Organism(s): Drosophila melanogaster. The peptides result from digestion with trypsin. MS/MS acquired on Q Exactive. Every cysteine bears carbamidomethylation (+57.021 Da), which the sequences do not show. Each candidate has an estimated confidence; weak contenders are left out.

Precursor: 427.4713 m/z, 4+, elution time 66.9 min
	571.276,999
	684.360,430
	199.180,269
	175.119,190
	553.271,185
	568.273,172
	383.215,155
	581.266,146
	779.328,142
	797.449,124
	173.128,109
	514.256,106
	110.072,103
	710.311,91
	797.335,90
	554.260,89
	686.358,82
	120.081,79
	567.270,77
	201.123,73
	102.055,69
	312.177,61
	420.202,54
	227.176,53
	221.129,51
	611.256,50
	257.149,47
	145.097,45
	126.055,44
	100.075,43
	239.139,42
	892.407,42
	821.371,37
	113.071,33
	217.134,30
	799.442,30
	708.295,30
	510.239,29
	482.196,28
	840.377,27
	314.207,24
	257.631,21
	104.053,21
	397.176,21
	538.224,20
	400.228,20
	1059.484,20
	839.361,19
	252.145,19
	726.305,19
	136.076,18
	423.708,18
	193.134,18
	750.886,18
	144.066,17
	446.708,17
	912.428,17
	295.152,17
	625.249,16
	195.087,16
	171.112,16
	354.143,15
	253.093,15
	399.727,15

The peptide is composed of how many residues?
Number of residues: 16.

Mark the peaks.
175.119 is y_1; 312.177 is y_2; 383.215 is y_3; 514.256 is y_4; 257.631 is y_4(2+); 571.276 is y_5; 684.360 is y_6; 797.449 is y_7; 482.196 is b_5; 581.266 is b_6; 710.311 is b_7; 797.335 is b_8; 295.152 is y_2-NH3; 779.328 is b_8-H2O; 892.407 is b_9-H2O; 446.708 is b_9-H2O(2+); 145.097 is a_2; 553.271 is a_6; 171.112 is int IG; 173.128 is int SI-CO; 195.087 is int HG; 199.180 is int IL-CO; 201.123 is int SI; 227.176 is int IL; 253.093 is int DH; 314.207 is int SIL; 354.143 is int TDH; 102.055 is imm E; 104.053 is imm M; 110.072 is imm H

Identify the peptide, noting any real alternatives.
1. ATDHGVESILIGMAHR | firm

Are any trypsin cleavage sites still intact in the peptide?
No, none.

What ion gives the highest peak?
The peak at m/z 571.276 is y_5: the last 5 residues (GMAHR), charge 1+.